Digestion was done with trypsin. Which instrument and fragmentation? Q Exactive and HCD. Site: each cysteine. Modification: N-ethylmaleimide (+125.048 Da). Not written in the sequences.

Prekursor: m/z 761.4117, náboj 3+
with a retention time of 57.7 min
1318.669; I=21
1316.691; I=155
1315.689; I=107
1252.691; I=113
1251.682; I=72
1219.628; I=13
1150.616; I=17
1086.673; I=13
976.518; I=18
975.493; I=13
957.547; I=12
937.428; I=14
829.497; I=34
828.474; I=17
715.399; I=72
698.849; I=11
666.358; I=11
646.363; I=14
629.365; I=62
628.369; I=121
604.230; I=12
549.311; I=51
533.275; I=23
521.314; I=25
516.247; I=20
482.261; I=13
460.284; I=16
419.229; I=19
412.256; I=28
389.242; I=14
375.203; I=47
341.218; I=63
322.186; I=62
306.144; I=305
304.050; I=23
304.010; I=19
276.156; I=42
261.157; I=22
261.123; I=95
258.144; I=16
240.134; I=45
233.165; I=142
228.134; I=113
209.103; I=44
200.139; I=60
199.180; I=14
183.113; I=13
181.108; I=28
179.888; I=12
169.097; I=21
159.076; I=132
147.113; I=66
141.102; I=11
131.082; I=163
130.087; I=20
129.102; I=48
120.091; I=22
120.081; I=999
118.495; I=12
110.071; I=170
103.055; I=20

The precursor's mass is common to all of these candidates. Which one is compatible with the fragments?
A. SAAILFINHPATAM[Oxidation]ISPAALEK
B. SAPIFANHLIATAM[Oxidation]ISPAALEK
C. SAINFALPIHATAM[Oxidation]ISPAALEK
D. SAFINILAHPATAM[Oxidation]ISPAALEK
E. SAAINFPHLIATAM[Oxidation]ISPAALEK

SAFINILAHPATAM[Oxidation]ISPAALEK, option D. b and y ions that find a matching peak: 9 for A, 9 for B, 9 for C, 13 for D and 9 for E.

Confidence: firm, 99%
Fragment annotation: y1 147.113, y2 276.156, y3 389.242, y4 460.284, y6 628.369, y7 715.399, y8 828.474, y13 1315.689, b2 159.076, b3 306.144, b4 419.229, b5 533.275, b6 646.363, y1-H2O 129.102, y1-NH3 130.087, y2-H2O 258.144, b5-NH3 516.247, b12-NH3 1219.628, a2 131.082, internal PA-CO 141.102, internal PA 169.097, internal AH-CO 181.108, internal IN-CO 200.139, internal AH 209.103, internal IN 228.134, internal PAA 240.134, internal LAH 322.186, internal INI 341.218, internal FIN 375.203, internal NILA 412.256, internal PAALE 482.261, immonium H 110.071, immonium F 120.081, y13 13C 1316.691